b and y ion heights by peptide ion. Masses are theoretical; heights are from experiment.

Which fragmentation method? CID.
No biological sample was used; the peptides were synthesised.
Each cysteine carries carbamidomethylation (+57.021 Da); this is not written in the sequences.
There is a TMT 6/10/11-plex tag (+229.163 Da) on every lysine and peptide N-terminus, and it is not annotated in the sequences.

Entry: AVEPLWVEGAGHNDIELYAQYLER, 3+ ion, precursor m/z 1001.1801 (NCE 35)
-----
301.207 3.0% <b1>
304.162 3.0% <y2>
400.276 12.0% <b2>
417.246 6.0% <y3>
471.738 3.0% <y7 2+>
528.280 3.0% <y8 2+>
529.318 36.0% <b3>
580.309 16.0% <y4>
592.801 1.0% <y9 2+>
626.371 5.0% <b4>
649.343 2.0% <y10 2+>
708.367 16.0% <y5>
738.396 25.0% <b12 2+>
739.455 55.0% <b5>
763.878 2.0% <y12 2+>
779.405 36.0% <y6>
795.417 31.0% <b13 2+>
832.407 32.0% <y13 2+>
852.931 100.0% <b14 2+>
860.918 16.0% <y14 2+>
896.437 18.0% <y15 2+>
909.473 36.0% <b15 2+>
925.534 70.0% <b6>
942.468 42.0% <y7>
973.994 76.0% <b16 2+>
989.469 26.0% <y17 2+>
1024.603 22.0% <b7>
1030.536 50.0% <b17 2+>
1039.003 10.0% <y18 2+>
1055.552 32.0% <y8>
1112.068 19.0% <b18 2+>
1132.043 7.0% <y19 2+>
1147.586 18.0% <b19 2+>
1153.646 32.0% <b8>
1184.595 40.0% <y9>
1188.585 6.0% <y20 2+>
1210.667 15.0% <b9>
1211.616 22.0% <b20 2+>
1237.111 19.0% <y21 2+>
1281.704 32.0% <b10>
1293.147 14.0% <b21 2+>
1297.679 24.0% <y10>
1301.632 4.0% <y22 2+>
1338.725 29.0% <b11>
1349.689 7.0% <b22 2+>
1351.167 14.0% <y23 2+>
1412.706 17.0% <y11>
1414.211 42.0% <b23 2+>
1475.784 3.0% <b12>
1526.749 37.0% <y12>
1589.827 2.0% <b13>
1663.807 4.0% <y13>
1704.854 3.0% <b14>
1720.829 10.0% <y14>
1791.866 1.0% <y15>
1817.938 1.0% <b15>
1848.887 9.0% <y16>
1977.930 4.0% <y17>
-----

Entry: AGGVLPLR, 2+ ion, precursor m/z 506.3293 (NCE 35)
-----
175.119 25.0% <y1>
288.203 1.0% <y2>
301.207 13.0% <b1>
358.229 4.0% <b2>
385.256 13.0% <y3>
415.250 7.0% <b3>
514.319 29.0% <b4>
597.408 3.0% <y5>
627.403 100.0% <b5>
654.430 5.0% <y6>
711.451 27.0% <y7>
724.456 6.0% <b6>
837.540 39.0% <b7>
-----

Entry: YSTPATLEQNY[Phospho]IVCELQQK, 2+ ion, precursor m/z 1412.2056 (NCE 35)
-----
393.234 5.0% <b1>
480.266 22.0% <b2>
504.334 20.0% <y2>
581.313 72.0% <b3>
632.393 24.0% <y3>
678.366 3.0% <b4>
745.477 41.0% <y4>
749.403 27.0% <b5>
802.391 4.0% <y10 2+>
850.451 34.0% <b6>
874.520 23.0% <y5>
930.942 1.0% <y12 2+>
963.535 41.0% <b7>
987.484 4.0% <y13 2+>
1034.550 100.0% <y6>
1038.008 12.0% <y14 2+>
1073.526 12.0% <y15 2+>
1092.578 65.0% <b8>
1122.053 20.0% <y16 2+>
1133.619 68.0% <y7>
1172.577 16.0% <y17 2+>
1216.093 9.0% <y18 2+>
1220.636 31.0% <b9>
1246.703 55.0% <y8>
1334.679 38.0% <b10>
1489.732 21.0% <y9>
1577.709 23.0% <b11>
1603.775 29.0% <y10>
1690.793 22.0% <b12>
1731.834 6.0% <y11>
1789.861 24.0% <b13>
1860.876 15.0% <y12>
1949.892 6.0% <b14>
1973.960 19.0% <y13>
-----

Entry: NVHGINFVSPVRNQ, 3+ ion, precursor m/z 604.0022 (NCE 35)
-----
290.674 7.0% <b3 2+>
307.174 3.0% <y5 2+>
319.185 16.0% <b4 2+>
344.213 2.0% <b1>
375.727 16.0% <b5 2+>
417.220 3.0% <y3>
432.748 52.0% <b6 2+>
443.282 7.0% <b2>
506.282 100.0% <b7 2+>
516.289 2.0% <y4>
530.780 4.0% <y9 2+>
555.817 45.0% <b8 2+>
580.340 16.0% <b3>
587.322 6.0% <y10 2+>
613.342 31.0% <y5>
615.833 2.0% <y11 2+>
637.362 4.0% <b4>
684.363 1.0% <y12 2+>
697.393 3.0% <b11 2+>
700.374 77.0% <y6>
750.446 7.0% <b5>
775.444 3.0% <b12 2+>
799.442 26.0% <y7>
832.465 7.0% <b13 2+>
864.489 1.0% <b6>
946.510 9.0% <y8>
1060.553 10.0% <y9>
1230.659 2.0% <y11>
-----

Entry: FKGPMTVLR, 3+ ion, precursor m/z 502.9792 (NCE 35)
-----
175.119 18.0% <y1>
288.203 2.0% <y2>
377.239 6.0% <b1>
387.271 2.0% <y3>
396.263 16.0% <b3 2+>
444.789 2.0% <b4 2+>
488.319 23.0% <y4>
510.309 13.0% <b5 2+>
560.833 51.0% <b6 2+>
565.849 14.0% <y8 2+>
610.367 100.0% <b7 2+>
619.360 3.0% <y5>
666.909 74.0% <b8 2+>
716.412 5.0% <y6>
773.434 8.0% <y7>
-----

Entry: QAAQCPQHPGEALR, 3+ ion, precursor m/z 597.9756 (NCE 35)
-----
175.119 2.0% <y1>
321.682 4.0% <y6 2+>
358.229 3.0% <b1>
359.240 7.0% <y3>
390.212 8.0% <y7 2+>
429.266 5.0% <b2>
488.283 2.0% <y4>
500.303 10.0% <b3>
502.767 18.0% <y9 2+>
545.304 7.0% <y5>
575.785 52.0% <b8 2+>
582.783 6.0% <y10 2+>
624.311 2.0% <b9 2+>
628.362 18.0% <b4>
642.357 100.0% <y6>
652.822 1.0% <b10 2+>
682.330 1.0% <y12 2+>
717.849 15.0% <y13 2+>
752.862 8.0% <b12 2+>
779.416 18.0% <y7>
788.392 28.0% <b5>
809.404 12.0% <b13 2+>
907.474 1.0% <y8>
1004.527 10.0% <y9>
1013.504 20.0% <b7>
1150.562 2.0% <b8>
-----

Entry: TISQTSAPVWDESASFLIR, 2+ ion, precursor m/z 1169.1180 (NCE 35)
-----
331.218 2.0% <b1>
401.287 2.0% <y3>
444.302 7.0% <b2>
531.334 4.0% <b3>
548.355 4.0% <y4>
612.306 1.0% <y10 2+>
635.388 5.0% <y5>
659.393 18.0% <b4>
706.425 2.0% <y6>
760.440 12.0% <b5>
789.402 2.0% <y14 2+>
793.457 18.0% <y7>
847.472 29.0% <b6>
918.509 54.0% <b7>
922.499 49.0% <y8>
947.471 4.0% <y17 2+>
1004.013 6.0% <y18 2+>
1015.562 3.0% <b8>
1037.526 19.0% <y9>
1114.631 50.0% <b9>
1223.605 20.0% <y10>
1300.710 6.0% <b10>
1322.674 3.0% <y11>
1415.737 42.0% <b11>
1419.727 100.0% <y12>
1490.764 24.0% <y13>
1544.779 13.0% <b12>
1577.796 21.0% <y14>
1631.811 4.0% <b13>
1678.844 25.0% <y15>
1702.849 5.0% <b14>
1789.881 5.0% <b15>
1806.902 4.0% <y16>
1893.934 15.0% <y17>
1936.949 2.0% <b16>
-----